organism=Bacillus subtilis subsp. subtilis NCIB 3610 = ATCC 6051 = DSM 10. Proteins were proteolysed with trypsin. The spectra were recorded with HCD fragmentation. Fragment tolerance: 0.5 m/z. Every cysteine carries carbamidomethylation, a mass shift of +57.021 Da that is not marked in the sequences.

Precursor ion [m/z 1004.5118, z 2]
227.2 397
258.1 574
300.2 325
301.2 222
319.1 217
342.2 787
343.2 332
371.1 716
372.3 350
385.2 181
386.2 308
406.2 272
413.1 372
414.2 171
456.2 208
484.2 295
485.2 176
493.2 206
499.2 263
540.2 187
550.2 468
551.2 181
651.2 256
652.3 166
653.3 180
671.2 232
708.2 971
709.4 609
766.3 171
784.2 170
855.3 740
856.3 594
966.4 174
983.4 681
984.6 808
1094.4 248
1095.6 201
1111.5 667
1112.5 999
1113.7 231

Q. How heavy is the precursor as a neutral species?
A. A neutral mass of 2007.009 Da follows from (m/z − 1.00728) × 2.

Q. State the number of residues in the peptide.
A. 20 residues.

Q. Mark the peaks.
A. 708.2 -> y8; 342.2 -> b3; 855.3 -> y9; 983.4 -> y10; 1111.5 -> y11; 550.2 -> y6; 227.2 -> b2; 413.1 -> b4; 484.2 -> b5; 406.2 -> y4; 651.2 -> y7; 1094.4 -> y11-NH3; 319.1 -> y3; 456.2 -> a5; 493.2 -> y5; 385.2 -> a4; 551.2 -> y6 isotope; 966.4 -> y10-NH3; 766.3 -> b8-H2O; 784.2 -> b8

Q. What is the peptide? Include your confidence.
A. LIDAAQTALQQFGTGSSGSR
Confidence in the match: 0.99
Next best: none in contention